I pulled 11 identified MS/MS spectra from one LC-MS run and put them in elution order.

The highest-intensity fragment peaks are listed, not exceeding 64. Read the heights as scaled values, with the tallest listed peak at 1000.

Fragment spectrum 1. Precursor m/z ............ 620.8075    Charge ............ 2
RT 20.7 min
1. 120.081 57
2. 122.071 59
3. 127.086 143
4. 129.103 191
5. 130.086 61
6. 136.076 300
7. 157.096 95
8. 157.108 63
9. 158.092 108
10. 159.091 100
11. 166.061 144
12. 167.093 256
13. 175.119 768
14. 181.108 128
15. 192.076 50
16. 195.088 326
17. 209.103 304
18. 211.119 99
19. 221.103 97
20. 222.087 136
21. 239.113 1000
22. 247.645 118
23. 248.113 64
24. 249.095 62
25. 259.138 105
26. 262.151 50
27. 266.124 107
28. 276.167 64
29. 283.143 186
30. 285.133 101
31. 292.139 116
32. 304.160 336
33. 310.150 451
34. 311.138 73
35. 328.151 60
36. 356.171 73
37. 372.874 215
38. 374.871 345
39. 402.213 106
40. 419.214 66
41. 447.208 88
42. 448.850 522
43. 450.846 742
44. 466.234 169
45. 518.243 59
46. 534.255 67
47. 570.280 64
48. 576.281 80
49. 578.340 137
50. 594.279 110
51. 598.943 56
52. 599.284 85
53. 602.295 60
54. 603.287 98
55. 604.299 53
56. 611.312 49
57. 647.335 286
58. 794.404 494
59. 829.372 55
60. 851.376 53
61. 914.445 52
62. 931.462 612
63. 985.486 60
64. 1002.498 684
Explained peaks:
175.12 → y1 +R
304.16 → y2 +E
534.26 → y4 +TE
647.34 → y5 +I
794.40 → y6 +F
931.46 → y7 +H
466.23 → y7++
1002.50 → y8 +A
570.28 → y9++ +H
239.11 → b2 +TH
310.15 → b3 +A
447.21 → b4 +H
594.28 → b5 +F
157.11 → y1-H2O
158.09 → y1-NH3
221.10 → b2-H2O
292.14 → b3-H2O
211.12 → a2
419.21 → a4
181.11 → internal-HA-CO
209.10 → internal-HA
285.13 → internal-HF
356.17 → internal-AHF
120.08 → immonium F
Sequences that fit:
1) THAHFITEER (99%)

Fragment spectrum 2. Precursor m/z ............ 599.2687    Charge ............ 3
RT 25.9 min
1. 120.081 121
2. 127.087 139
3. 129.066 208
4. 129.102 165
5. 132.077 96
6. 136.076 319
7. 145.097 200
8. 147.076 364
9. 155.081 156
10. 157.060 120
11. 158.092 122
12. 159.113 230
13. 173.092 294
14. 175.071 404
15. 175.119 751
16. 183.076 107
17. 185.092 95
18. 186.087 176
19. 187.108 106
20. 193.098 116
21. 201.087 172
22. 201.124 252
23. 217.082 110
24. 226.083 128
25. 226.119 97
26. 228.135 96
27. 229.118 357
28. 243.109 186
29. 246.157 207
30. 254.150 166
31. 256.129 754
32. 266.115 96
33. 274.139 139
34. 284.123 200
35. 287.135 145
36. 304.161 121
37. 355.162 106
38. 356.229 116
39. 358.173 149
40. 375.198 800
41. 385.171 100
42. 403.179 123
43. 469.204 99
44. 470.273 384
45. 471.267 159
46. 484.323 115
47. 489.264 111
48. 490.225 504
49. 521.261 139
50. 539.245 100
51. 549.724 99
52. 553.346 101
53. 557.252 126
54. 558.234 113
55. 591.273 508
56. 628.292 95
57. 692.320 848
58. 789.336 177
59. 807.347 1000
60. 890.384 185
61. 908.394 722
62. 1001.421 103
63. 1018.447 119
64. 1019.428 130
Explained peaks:
175.12 → y1 +R
304.16 → y2 +E
375.20 → y3 +A
490.23 → y4 +D
591.27 → y5 +T
692.32 → y6 +T
807.35 → y7 +D
908.39 → y8 +T
175.07 → b2 +SS
274.14 → b3 +V
403.18 → b4 +E
158.09 → y1-NH3
287.14 → y2-NH3
358.17 → y3-NH3
789.34 → y7-H2O
890.38 → y8-H2O
1018.45 → y9-H2O
1019.43 → y9-NH3
157.06 → b2-H2O
256.13 → b3-H2O
385.17 → b4-H2O
557.25 → b6-H2O
628.29 → b7-H2O
147.08 → a2
145.10 → internal-AT-CO
155.08 → internal-AT-H2O
159.11 → internal-SV-CO
173.09 → internal-AT
183.08 → internal-EA-H2O
186.09 → internal-AN
187.11 → internal-SV
201.09 → internal-EA
201.12 → internal-VE-CO
217.08 → internal-TD
229.12 → internal-VE
243.11 → internal-NQ
Sequences that fit:
1) SSVEATANQTDTTDAER (99%)

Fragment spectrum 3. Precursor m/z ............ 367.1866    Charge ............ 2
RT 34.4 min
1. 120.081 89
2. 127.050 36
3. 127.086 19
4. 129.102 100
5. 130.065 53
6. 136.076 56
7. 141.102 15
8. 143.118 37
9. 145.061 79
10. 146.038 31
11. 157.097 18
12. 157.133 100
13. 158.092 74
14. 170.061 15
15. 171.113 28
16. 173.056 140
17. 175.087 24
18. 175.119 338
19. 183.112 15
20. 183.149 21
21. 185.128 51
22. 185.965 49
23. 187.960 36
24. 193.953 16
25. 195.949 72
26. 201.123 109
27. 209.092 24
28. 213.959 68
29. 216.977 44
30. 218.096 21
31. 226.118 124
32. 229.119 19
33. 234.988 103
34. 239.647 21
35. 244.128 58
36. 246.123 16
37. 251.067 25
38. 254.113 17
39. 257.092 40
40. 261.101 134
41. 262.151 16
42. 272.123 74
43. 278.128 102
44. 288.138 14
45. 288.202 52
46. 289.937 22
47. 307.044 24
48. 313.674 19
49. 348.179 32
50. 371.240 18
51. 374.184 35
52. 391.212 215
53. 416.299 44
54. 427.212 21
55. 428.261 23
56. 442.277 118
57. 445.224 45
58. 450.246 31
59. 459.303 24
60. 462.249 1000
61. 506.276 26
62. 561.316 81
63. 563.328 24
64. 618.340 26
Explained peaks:
175.12 → y1 +R
278.13 → y2 +C
391.21 → y3 +L
462.25 → y4 +A
561.32 → y5 +V
618.34 → y6 +G
173.06 → b2 +DG
272.12 → b3 +V
158.09 → y1-NH3
261.10 → y2-NH3
374.18 → y3-NH3
445.22 → y4-NH3
254.11 → b3-H2O
145.06 → a2
244.13 → a3
129.10 → internal-GV-CO
143.12 → internal-VA-CO
157.10 → internal-GV
157.13 → internal-AL-CO
171.11 → internal-VA
185.13 → internal-AL
288.14 → internal-ALC
Sequences that fit:
1) DGVALCR (90%)

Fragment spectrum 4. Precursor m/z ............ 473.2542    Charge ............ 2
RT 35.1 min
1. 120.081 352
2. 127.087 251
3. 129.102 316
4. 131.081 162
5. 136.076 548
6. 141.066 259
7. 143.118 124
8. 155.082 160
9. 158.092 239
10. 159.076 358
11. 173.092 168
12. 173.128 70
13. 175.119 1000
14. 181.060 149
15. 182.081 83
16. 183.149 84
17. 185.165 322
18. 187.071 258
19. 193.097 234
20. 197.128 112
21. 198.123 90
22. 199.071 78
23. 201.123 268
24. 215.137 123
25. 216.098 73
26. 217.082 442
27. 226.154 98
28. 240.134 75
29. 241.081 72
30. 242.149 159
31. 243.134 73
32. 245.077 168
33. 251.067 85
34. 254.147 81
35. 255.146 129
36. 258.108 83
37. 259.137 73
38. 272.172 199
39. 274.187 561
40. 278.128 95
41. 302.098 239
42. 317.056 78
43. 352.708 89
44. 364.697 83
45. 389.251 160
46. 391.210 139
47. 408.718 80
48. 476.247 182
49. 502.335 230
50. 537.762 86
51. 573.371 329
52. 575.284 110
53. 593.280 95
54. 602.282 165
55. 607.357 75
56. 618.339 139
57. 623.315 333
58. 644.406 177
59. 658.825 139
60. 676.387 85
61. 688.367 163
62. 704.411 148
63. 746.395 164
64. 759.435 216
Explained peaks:
175.12 → y1 +R
389.25 → y3 +IT
502.34 → y4 +I
573.37 → y5 +A
644.41 → y6 +A
759.44 → y7 +D
187.07 → b2 +AD
302.10 → b3 +D
158.09 → y1-NH3
259.14 → y2-NH3
159.08 → a2
258.11 → internal-DAA
Sequences that fit:
1) ADDAAIITR (99%)

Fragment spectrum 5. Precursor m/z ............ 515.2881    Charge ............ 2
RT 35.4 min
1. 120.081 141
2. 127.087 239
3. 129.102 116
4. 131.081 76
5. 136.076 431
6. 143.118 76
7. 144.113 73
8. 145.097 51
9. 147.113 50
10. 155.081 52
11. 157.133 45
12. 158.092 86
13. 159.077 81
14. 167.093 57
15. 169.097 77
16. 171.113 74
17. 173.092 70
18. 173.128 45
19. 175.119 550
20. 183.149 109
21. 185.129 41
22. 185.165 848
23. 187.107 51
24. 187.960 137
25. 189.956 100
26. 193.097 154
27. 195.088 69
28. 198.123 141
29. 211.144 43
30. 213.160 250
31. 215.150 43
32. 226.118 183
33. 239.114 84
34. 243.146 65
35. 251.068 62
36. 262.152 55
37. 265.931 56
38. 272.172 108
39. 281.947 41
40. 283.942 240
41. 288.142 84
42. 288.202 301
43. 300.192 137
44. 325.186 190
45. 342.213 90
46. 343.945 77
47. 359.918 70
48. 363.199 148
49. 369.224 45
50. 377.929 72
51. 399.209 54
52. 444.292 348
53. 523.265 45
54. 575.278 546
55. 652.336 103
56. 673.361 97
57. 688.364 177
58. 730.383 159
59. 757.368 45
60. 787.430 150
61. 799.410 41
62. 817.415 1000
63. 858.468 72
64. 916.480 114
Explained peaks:
175.12 → y1 +R
444.29 → y4 +GLV
673.36 → y7 +GGD
730.38 → y8 +G
817.42 → y9 +S
916.48 → y10 +V
213.16 → b2 +IV
300.19 → b3 +S
158.09 → y1-NH3
799.41 → y9-H2O
185.17 → a2
Sequences that fit:
1) IVSGGGDGLVR (99%)

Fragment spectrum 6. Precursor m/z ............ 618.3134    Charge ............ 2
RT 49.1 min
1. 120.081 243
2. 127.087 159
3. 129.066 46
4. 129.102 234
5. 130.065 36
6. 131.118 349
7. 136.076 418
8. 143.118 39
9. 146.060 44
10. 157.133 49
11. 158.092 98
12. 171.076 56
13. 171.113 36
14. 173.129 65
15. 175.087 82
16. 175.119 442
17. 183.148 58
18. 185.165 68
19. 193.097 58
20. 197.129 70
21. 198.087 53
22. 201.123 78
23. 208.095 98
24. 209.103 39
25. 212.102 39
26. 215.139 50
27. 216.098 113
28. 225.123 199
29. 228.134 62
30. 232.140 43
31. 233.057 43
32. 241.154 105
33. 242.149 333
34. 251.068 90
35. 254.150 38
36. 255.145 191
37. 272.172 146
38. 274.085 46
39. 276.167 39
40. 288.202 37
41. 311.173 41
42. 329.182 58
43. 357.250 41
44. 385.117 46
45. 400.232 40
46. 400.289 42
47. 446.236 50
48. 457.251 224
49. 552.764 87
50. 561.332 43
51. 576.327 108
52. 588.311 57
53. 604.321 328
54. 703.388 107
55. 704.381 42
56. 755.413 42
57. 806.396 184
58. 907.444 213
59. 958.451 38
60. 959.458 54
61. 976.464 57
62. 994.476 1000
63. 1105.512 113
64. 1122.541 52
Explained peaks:
175.12 → y1 +R
272.17 → y2 +P
400.23 → y4 +GA
457.25 → y5 +G
604.32 → y6 +F
703.39 → y7 +V
806.40 → y8 +C
907.44 → y9 +T
994.48 → y10 +S
1122.54 → y11 +Q
242.15 → b2 +IQ
329.18 → b3 +S
158.09 → y1-NH3
255.15 → y2-NH3
976.46 → y10-H2O
1105.51 → y11-NH3
552.76 → y11-H2O++
225.12 → b2-NH3
311.17 → b3-H2O
129.07 → internal-GA
198.09 → internal-QS-H2O
216.10 → internal-QS
120.08 → immonium F
Sequences that fit:
1) IQSTCVFGGAPR (90%)

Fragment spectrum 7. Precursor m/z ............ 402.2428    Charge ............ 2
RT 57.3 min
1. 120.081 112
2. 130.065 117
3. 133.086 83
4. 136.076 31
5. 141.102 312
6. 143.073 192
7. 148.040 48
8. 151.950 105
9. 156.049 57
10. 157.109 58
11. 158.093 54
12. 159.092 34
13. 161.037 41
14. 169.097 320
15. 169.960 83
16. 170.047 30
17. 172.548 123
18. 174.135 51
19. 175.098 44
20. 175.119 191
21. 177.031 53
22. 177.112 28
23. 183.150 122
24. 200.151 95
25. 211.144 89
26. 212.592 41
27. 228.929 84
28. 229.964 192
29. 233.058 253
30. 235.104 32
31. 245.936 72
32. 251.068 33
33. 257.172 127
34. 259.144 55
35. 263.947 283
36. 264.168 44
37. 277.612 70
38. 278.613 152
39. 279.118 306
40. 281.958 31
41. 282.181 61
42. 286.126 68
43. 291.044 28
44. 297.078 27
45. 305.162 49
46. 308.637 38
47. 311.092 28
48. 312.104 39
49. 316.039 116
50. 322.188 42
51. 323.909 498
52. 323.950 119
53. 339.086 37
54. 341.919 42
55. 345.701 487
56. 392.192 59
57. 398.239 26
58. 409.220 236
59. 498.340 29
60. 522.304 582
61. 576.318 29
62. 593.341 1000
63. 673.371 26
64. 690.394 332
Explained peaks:
175.12 → y1 +R
322.19 → y2 +F
409.22 → y3 +S
522.30 → y4 +L
593.34 → y5 +A
690.39 → y6 +P
345.70 → y6++
211.14 → b2 +LP
282.18 → b3 +A
157.11 → y1-H2O
158.09 → y1-NH3
305.16 → y2-NH3
392.19 → y3-NH3
576.32 → y5-NH3
673.37 → y6-NH3
264.17 → b3-H2O
183.15 → a2
141.10 → internal-PA-CO
169.10 → internal-PA
120.08 → immonium F
Sequences that fit:
1) LPALSFR (99%)

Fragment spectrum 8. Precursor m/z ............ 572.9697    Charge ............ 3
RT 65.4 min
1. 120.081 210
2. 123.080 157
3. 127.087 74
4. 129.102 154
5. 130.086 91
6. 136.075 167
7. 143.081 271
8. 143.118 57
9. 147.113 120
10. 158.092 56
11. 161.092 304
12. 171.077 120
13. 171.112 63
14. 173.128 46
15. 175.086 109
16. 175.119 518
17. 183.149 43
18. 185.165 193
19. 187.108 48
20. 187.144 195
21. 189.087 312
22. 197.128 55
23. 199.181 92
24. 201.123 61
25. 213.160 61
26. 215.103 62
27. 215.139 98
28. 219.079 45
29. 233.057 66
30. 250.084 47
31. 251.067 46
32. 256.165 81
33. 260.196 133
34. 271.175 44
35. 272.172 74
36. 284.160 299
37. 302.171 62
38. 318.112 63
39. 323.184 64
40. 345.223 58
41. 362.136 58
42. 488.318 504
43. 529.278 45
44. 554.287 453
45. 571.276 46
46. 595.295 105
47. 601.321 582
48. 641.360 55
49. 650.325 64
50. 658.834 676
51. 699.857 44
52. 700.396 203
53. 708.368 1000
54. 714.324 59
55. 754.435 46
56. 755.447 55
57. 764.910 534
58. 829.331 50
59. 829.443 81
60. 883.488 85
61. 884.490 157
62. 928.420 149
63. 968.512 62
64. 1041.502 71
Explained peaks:
175.12 → y1 +R
488.32 → y4 +VTI
700.40 → y6 +PD
829.44 → y7 +E
601.32 → y10++ +CLR
658.83 → y11++ +D
708.37 → y12++ +V
764.91 → y13++ +I
189.09 → b2 +ST
302.17 → b3 +I
158.09 → y1-NH3
271.18 → y2-NH3
968.51 → y8-NH3
650.33 → y11-NH3++
699.86 → y12-NH3++
171.08 → b2-H2O
284.16 → b3-H2O
161.09 → a2
173.13 → internal-VT-CO
185.17 → internal-IV-CO
187.11 → internal-VD-CO
187.14 → internal-TI-CO
197.13 → internal-TI-H2O
201.12 → internal-VT
213.16 → internal-IV
215.10 → internal-VD
215.14 → internal-TI
318.11 → internal-VDC
Sequences that fit:
1) STIVDCLREPDVTIR (90%)

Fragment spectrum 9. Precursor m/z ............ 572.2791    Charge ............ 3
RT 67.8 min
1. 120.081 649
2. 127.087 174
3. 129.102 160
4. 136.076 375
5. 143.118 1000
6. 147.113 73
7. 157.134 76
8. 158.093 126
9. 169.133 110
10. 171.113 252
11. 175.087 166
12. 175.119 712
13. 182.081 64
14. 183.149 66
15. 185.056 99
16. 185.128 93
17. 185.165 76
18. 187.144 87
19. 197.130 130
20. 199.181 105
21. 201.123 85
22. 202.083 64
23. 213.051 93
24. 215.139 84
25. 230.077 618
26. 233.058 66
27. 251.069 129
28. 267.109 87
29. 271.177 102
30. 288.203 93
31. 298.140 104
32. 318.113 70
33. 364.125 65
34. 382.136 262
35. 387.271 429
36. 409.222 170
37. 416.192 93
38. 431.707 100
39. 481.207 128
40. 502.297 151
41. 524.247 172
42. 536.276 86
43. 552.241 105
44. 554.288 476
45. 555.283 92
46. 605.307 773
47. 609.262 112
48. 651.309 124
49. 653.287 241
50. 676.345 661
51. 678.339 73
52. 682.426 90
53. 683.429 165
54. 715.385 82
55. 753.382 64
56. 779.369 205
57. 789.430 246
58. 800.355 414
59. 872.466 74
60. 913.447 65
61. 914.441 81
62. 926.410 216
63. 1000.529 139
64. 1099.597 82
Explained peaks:
175.12 → y1 +R
288.20 → y2 +L
387.27 → y3 +V
502.30 → y4 +D
605.31 → y5 +C
676.35 → y6 +A
789.43 → y7 +L
171.11 → b2 +GL
552.24 → b5 +DEH
651.31 → b6 +V
779.37 → b7 +Q
926.41 → b8 +M[+15.9949]
158.09 → y1-NH3
271.18 → y2-NH3
872.47 → y8-CH4SO
1000.53 → y9-CH4SO
524.25 → y9-NH3++
1099.60 → y10-CH4SO
143.12 → a2
157.13 → internal-LA-CO
185.13 → internal-LA
267.11 → internal-EH
318.11 → internal-CDV
364.13 → internal-DEH-H2O
382.14 → internal-DEH
481.21 → internal-DEHV
Sequences that fit:
1) GLDEHVQM[+15.9949]LACDVLR (90%)

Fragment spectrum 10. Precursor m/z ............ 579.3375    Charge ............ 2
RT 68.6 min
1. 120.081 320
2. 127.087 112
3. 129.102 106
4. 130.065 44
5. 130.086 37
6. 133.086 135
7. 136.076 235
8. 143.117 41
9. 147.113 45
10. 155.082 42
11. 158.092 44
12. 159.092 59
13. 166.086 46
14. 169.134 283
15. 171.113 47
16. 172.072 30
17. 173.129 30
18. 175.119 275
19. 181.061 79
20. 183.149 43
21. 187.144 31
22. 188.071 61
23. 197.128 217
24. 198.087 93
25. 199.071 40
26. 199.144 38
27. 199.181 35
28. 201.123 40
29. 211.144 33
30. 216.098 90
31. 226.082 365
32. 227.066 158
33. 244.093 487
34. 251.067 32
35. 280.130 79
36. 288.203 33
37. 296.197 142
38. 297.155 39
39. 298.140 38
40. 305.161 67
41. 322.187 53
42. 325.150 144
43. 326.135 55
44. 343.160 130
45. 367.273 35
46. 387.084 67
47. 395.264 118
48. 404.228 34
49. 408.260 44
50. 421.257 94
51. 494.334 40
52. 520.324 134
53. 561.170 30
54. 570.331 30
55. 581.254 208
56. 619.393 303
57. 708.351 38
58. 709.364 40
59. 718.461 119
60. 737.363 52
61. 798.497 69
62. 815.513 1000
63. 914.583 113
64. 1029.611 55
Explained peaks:
175.12 → y1 +R
322.19 → y2 +F
421.26 → y3 +V
520.32 → y4 +V
619.39 → y5 +V
718.46 → y6 +V
815.51 → y7 +P
408.26 → y7++
914.58 → y8 +V
1029.61 → y9 +D
244.09 → b2 +QD
343.16 → b3 +V
158.09 → y1-NH3
305.16 → y2-NH3
404.23 → y3-NH3
226.08 → b2-H2O
227.07 → b2-NH3
325.15 → b3-H2O
326.14 → b3-NH3
216.10 → a2
570.33 → parent-H2O++
169.13 → internal-VP-CO
197.13 → internal-VP
199.14 → internal-VV
296.20 → internal-VPV
395.26 → internal-VPVV
494.33 → internal-PVVVV
120.08 → immonium F
Sequences that fit:
1) QDVPVVVVFR (99%)

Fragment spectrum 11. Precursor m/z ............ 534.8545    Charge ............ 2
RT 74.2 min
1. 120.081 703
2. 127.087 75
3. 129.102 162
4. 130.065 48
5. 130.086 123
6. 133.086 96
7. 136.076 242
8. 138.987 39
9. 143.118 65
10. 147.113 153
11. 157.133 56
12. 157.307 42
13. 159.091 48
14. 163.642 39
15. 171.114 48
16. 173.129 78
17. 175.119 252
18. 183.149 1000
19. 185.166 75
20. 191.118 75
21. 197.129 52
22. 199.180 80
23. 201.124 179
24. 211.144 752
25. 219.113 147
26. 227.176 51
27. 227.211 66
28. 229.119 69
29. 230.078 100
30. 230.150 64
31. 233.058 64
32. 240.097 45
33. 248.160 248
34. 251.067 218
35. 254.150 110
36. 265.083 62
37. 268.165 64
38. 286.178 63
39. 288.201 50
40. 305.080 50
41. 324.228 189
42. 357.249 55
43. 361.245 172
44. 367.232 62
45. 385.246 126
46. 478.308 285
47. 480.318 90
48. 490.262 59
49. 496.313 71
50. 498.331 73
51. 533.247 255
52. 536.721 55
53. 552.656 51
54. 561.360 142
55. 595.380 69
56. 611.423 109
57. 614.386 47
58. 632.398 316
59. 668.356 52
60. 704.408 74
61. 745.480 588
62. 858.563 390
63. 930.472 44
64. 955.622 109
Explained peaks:
147.11 → y1 +K
248.16 → y2 +T
361.25 → y3 +L
561.36 → y5 +TV
632.40 → y6 +A
745.48 → y7 +L
858.56 → y8 +L
955.62 → y9 +P
478.31 → y9++
211.14 → b2 +LP
324.23 → b3 +L
129.10 → y1-H2O
130.09 → y1-NH3
230.15 → y2-H2O
614.39 → y6-H2O
183.15 → a2
173.13 → internal-TV-CO
199.18 → internal-LL-CO
201.12 → internal-TV
227.18 → internal-LL
268.17 → internal-LAT-H2O
286.18 → internal-LAT
385.25 → internal-LATV
496.31 → internal-PLLAT
595.38 → internal-PLLATV
Sequences that fit:
1) LPLLATVLTK (99%)

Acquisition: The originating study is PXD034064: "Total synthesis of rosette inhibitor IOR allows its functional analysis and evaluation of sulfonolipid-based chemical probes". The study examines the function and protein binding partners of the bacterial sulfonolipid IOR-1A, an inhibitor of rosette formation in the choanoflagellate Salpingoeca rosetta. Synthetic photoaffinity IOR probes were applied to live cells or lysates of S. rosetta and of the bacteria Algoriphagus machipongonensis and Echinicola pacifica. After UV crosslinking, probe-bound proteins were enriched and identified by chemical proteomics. Peptides were produced with trypsin as the protease.